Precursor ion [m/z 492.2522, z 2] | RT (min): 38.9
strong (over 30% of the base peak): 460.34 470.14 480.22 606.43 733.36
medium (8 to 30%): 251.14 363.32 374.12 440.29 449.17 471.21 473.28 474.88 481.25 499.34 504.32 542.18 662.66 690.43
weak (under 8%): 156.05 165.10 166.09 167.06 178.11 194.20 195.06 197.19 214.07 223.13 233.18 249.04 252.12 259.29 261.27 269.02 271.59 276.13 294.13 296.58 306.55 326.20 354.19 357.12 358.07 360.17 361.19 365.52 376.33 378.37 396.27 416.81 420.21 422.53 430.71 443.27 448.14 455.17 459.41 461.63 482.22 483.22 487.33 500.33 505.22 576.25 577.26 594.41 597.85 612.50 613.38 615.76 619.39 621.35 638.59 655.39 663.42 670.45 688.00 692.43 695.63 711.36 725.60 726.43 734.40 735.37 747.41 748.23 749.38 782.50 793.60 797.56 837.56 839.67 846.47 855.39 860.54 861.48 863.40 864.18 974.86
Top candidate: HINDPIM[Oxidation]K (very high)
Mods: oxidation on M7
Formula: C42H70N12O13S
Theoretical neutral mass: 982.4906 Da
Intensity explained: 25%
Backbone bonds with an ion: 6 of 7
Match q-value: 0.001
Protein: Cyclic di-AMP receptor B (darB, O31698)
Location: 98-105
Taxon: Bacillus subtilis
Precursor neutral mass: 982.490 Da
Cleavage: one end was not made by the enzyme
Stretches of unproven order: M7-K8
Fragment assignments: 294.13 (y2), 504.32 (y4), 619.39 (y5), 733.36 (y6), 846.47 (y7), 251.14 (b2), 480.22 (b4), 577.26 (b5), 690.43 (b6), 276.13 (y2-H2O), 233.18 (b2-H2O), 223.13 (a2), 481.25 (b4 iso1), 505.22 (y4 iso1), 734.40 (y6 iso1)

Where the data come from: The sample under study is from Bacillus subtilis subsp. subtilis str. 168. Sample conditions: strain: 168; material: affinity pull-down eluate; extract: SDS-PAGE gel band, in-gel trypsin digest. Enzyme: trypsin. Fragment ions were generated by CID. Fragment m/z values are accurate only to about 0.5.